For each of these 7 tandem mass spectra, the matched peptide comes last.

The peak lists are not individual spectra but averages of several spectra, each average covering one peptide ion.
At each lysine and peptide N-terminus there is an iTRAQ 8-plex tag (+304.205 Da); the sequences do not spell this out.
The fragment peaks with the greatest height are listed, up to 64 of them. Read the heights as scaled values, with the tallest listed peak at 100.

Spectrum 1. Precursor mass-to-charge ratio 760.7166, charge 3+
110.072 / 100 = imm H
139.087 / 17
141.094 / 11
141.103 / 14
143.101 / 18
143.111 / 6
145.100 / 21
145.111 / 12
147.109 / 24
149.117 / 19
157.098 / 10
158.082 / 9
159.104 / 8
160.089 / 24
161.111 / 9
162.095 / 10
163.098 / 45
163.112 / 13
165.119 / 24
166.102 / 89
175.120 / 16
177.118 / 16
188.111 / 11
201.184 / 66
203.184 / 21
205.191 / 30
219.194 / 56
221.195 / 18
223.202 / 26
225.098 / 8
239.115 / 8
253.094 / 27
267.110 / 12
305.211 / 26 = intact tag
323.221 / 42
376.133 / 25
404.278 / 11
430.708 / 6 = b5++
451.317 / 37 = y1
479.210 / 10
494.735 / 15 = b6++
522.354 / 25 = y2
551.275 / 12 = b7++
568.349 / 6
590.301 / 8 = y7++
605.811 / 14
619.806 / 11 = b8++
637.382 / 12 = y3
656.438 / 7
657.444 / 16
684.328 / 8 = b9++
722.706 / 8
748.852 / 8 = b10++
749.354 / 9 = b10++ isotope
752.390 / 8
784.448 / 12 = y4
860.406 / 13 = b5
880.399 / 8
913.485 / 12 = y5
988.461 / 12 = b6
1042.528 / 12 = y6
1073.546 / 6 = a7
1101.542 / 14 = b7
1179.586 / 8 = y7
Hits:
1) DHTSDQLHEEFDAK [high]
Modifications: only the fixed ones; Backbone bonds with an ion: 9 of 13; Protein's organism: Escherichia coli

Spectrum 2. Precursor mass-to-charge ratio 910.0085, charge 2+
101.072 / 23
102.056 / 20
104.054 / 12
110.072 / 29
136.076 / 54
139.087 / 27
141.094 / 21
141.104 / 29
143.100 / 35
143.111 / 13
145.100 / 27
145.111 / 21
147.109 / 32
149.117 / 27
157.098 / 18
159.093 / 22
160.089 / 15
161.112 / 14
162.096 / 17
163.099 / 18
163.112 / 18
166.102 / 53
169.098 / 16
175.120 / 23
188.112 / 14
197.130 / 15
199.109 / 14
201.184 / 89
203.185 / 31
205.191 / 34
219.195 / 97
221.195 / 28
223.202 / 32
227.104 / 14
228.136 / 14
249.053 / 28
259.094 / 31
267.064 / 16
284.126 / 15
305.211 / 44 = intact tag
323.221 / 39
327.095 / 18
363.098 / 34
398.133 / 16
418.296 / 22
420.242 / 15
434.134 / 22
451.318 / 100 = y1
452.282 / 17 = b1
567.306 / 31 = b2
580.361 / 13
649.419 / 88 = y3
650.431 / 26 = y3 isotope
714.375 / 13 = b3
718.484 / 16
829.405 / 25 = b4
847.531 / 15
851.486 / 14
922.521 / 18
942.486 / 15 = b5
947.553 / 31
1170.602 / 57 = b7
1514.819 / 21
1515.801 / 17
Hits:
1) FDFDLLDPTK [high]
Modifications: only the fixed ones; Backbone bonds with an ion: 7 of 9; Protein's organism: Escherichia coli

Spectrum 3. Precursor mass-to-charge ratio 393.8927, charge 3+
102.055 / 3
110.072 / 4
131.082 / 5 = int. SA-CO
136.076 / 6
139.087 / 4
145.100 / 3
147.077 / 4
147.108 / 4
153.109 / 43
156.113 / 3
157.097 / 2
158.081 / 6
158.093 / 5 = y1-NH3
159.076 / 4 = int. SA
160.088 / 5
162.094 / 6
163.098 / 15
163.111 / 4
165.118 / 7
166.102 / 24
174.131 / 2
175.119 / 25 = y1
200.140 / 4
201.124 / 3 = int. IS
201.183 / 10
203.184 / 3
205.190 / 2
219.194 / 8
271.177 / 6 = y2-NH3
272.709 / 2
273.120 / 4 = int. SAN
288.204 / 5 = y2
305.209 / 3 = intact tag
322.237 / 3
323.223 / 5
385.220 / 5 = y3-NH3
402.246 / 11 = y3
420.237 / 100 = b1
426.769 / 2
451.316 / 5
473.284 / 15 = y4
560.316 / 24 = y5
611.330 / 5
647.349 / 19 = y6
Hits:
1) DISSANLR [high]
Modifications: only the fixed ones; Backbone bonds with an ion: 7 of 7; Protein's organism: Escherichia coli

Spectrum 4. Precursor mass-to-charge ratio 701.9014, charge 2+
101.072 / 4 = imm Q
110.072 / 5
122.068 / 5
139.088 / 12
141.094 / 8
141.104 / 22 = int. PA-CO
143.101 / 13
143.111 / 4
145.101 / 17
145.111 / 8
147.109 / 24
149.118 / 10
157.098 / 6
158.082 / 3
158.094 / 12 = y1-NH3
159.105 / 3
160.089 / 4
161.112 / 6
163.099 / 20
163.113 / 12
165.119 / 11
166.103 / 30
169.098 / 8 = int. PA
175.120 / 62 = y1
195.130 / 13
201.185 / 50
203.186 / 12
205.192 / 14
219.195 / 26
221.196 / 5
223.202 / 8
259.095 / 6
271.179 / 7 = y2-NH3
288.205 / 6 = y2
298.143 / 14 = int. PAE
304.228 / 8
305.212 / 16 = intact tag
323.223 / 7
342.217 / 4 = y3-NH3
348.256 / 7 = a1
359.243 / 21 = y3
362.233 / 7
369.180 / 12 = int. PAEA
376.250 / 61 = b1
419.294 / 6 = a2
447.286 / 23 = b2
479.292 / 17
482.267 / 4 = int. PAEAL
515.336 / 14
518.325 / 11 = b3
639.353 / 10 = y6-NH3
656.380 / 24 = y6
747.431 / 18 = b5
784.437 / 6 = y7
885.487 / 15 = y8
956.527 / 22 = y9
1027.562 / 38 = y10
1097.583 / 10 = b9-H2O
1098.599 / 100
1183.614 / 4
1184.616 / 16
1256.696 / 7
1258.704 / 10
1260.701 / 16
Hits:
1) AAATQPAEALR [high]
Modifications: only the fixed ones; Backbone bonds with an ion: 8 of 10; Protein's organism: Escherichia coli

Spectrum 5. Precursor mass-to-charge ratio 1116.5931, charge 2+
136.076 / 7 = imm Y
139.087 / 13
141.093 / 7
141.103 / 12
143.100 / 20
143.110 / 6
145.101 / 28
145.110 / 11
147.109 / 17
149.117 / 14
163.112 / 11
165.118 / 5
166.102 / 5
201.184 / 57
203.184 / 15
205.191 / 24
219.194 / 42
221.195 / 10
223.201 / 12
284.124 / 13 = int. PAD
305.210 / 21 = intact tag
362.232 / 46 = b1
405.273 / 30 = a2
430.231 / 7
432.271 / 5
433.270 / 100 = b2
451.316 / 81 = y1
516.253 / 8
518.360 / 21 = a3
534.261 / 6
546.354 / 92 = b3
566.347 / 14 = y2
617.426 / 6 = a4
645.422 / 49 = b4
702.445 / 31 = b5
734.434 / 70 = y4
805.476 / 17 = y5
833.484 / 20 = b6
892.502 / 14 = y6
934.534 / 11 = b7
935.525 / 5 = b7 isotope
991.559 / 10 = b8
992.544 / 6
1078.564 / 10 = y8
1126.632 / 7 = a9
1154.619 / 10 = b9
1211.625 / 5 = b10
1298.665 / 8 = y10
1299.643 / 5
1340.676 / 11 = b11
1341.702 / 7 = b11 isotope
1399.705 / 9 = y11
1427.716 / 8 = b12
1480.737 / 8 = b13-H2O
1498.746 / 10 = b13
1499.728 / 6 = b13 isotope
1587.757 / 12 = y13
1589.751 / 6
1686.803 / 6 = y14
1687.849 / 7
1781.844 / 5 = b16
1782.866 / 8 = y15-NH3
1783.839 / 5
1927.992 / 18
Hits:
1) GAIVGMTGYGESAPADK [high]
Modifications: only the fixed ones; Backbone bonds with an ion: 15 of 16; Protein's organism: Escherichia coli

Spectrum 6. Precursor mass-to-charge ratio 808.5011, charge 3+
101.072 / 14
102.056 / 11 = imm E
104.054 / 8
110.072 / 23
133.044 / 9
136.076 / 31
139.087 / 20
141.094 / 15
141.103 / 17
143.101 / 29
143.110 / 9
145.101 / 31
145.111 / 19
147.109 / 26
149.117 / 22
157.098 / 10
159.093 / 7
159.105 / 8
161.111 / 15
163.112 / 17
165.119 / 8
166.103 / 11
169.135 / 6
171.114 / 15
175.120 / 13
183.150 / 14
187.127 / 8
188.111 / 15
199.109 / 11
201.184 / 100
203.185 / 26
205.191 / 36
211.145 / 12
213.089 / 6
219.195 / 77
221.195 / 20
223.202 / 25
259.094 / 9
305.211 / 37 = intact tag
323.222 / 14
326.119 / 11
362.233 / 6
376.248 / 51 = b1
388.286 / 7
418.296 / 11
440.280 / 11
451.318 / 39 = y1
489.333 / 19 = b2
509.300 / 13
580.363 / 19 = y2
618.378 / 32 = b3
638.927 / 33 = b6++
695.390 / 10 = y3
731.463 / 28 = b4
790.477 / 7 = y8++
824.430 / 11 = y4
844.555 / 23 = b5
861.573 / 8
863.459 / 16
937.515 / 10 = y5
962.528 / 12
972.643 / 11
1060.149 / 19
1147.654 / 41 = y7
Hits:
1) ALELLKPLLEDEK [high]
Modifications: only the fixed ones; Backbone bonds with an ion: 11 of 12; Protein's organism: Escherichia coli

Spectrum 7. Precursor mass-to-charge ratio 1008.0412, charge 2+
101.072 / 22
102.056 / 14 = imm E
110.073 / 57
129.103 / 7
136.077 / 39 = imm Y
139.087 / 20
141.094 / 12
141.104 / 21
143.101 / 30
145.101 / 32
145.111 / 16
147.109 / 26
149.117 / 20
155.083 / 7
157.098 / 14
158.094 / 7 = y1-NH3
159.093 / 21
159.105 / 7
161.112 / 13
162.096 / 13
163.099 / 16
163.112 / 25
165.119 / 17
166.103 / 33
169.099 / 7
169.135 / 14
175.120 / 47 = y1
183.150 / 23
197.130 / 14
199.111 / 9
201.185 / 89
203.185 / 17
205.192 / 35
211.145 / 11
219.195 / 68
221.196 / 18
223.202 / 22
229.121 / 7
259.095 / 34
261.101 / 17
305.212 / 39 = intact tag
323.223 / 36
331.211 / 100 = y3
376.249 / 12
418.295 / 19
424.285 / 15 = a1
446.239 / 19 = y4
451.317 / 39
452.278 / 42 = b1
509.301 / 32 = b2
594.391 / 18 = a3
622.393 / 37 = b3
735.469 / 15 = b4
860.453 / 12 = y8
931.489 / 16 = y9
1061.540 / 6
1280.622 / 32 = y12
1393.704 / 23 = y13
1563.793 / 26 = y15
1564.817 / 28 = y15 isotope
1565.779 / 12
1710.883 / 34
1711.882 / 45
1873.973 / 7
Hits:
1) FGLLGYEAATLEDVGR [high]
Modifications: only the fixed ones; Backbone bonds with an ion: 9 of 15; Protein's organism: Escherichia coli

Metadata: In terms of species, the sample is from Escherichia coli. The experiment used HCD for fragmentation.